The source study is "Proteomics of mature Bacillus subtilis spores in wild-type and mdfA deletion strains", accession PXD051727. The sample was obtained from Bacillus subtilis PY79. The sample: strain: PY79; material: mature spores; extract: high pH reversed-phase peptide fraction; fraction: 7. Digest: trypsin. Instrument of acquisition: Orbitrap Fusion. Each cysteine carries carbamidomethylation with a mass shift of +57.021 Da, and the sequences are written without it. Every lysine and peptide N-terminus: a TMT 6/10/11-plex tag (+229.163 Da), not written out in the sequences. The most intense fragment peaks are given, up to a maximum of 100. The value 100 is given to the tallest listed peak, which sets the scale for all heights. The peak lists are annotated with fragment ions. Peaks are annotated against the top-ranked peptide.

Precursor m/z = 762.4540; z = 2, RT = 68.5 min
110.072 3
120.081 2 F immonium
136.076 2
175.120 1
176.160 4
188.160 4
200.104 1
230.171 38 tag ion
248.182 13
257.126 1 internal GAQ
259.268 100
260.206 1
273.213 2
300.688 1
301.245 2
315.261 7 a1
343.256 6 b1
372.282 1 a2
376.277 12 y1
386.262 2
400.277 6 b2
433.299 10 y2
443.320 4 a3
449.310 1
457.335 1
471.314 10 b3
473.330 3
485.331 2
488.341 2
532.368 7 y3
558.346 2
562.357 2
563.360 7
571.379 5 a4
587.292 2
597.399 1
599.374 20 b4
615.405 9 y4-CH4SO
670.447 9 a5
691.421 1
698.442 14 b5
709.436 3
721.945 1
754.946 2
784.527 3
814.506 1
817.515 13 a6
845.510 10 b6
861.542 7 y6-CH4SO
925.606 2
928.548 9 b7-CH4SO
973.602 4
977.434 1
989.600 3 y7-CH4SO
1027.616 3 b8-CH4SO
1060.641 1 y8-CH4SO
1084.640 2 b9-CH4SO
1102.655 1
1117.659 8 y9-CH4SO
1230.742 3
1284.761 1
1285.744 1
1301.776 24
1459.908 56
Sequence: LGAQVFM[+15.9949]VGK
Certainty: secure
PTMs: oxidation on M7
Elemental formula: C64[13C]8H120N14[15N]2O17S
Error: -0.8 ppm
Share of listed intensity explained: 45%
Bonds covered: 9 of 9
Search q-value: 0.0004
Taxon: Bacillus subtilis
Measured neutral mass: 1522.893 Da
Residues the ladder does not order: none